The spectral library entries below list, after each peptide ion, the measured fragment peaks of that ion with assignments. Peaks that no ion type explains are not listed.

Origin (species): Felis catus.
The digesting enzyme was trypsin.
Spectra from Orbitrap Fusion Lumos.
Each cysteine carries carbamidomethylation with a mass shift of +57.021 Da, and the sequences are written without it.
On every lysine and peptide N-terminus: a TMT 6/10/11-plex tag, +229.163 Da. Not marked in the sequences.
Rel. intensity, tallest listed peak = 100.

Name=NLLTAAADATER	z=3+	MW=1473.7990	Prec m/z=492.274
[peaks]
175.118;27 <y1>,
230.170;100 <intact tag>,
344.213;29 <b1>,
405.208;8 <y3>,
429.302;13 <a2>,
457.296;67 <b2>,
476.245;41 <y4>,
542.389;6 <a3>,
570.380;40 <b3>,
591.272;40 <y5>,
653.418;51 <b4-H2O>,
662.309;47 <y6>,
671.429;35 <b4>,
724.453;10 <b5-H2O>,
733.344;29 <y7>,
742.464;27 <b5>,
804.383;13 <y8>,
813.504;7 <b6>,
905.430;16 <y9>
P(correct): 0.99

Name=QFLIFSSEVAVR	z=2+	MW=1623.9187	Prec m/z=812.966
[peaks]
101.071;5 <immonium Q>,
102.055;6 <immonium E>,
120.080;22 <immonium F>,
158.092;6 <y1-NH3>,
171.112;6 <internal-VA>,
175.118;49 <y1>,
230.169;100 <intact tag>,
261.158;10 <internal-FL>,
330.233;32 <a1>,
358.228;63 <b1>,
444.293;34 <y4>,
477.299;9 <a2>,
505.296;40 <b2>,
590.387;8 <a3>,
618.380;48 <b3>,
731.464;65 <b4>,
747.399;22 <y7>,
803.961;19 <precursor-H2O(2+)>,
804.451;12 <precursor-NH3(2+)>,
878.529;24 <b5>,
894.464;51 <y8>,
965.556;9 <b6>,
1007.547;50 <y9>,
1120.632;39 <y10>,
1163.634;10 <b8-H2O>,
1181.637;34 <b8>,
1267.699;52 <y11>,
1280.694;8 <b9>,
1351.736;10 <b10>
P(correct): 0.99

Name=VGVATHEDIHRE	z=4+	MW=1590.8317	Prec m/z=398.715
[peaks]
102.054;7 <immonium E>,
110.071;87 <immonium H>,
112.086;7 <immonium R-NH3>,
221.113;18 <y3(2+)>,
230.169;49 <intact tag>,
239.113;17 <internal-TH>,
267.107;8 <internal-HE>,
277.655;9 <y4(2+)>,
287.134;6 <y2-NH3>,
301.242;19 <a1>,
304.160;14 <y2>,
329.237;28 <b1>,
358.264;8 <a2>,
382.134;14 <internal-HED>,
386.258;100 <b2>,
424.193;5 <y3-NH3>,
441.218;35 <y3>,
457.332;23 <a3>,
468.218;31 <y7(2+)>,
485.326;45 <b3>,
510.770;6 <b8-H2O(2+)>,
518.743;8 <y8(2+)>,
519.773;9 <b8(2+)>,
554.302;20 <y4>,
556.363;20 <b4>,
657.409;13 <b5>,
669.328;30 <y5>,
798.369;47 <y6>,
935.429;7 <y7>
P(correct): 0.99

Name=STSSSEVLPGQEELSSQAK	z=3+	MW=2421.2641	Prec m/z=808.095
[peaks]
230.170;43 <intact tag>,
283.139;20 <internal-PGQ>,
376.275;39 <y1>,
412.182;13 <internal-PGQE>,
447.312;42 <y2>,
575.368;18 <y3>,
662.403;35 <y4>,
679.345;18 <b5>,
749.433;50 <y5>,
862.525;19 <y6>,
907.455;100 <b7>,
991.555;18 <y7>,
1020.538;97 <b8>,
1402.729;22 <y11>
P(correct): 0.99

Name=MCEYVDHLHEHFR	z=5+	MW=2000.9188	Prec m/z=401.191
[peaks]
102.055;19 <immonium E>,
110.071;44 <immonium H>,
120.080;12 <immonium F>,
133.042;20 <immonium C(cam)>,
136.075;74 <immonium Y>,
175.118;27 <y1>,
230.170;100 <intact tag>,
322.187;12 <y2>,
333.215;19 <a1>,
352.161;8 <internal-VDH>,
361.210;48 <b1>,
363.178;12 <y5(2+)>,
366.176;13 <internal-DHL>,
419.717;8 <y6(2+)>,
459.246;19 <y3>,
488.248;11 <y7(2+)>,
488.749;12 <y7(2+) 13C>,
493.246;9 <a2>,
521.240;20 <b2>,
545.762;13 <y8(2+)>,
570.277;8 <y4-H2O>,
588.288;22 <y4>,
650.280;8 <b3>,
725.346;40 <y5>,
838.427;20 <y6>
P(correct): 0.99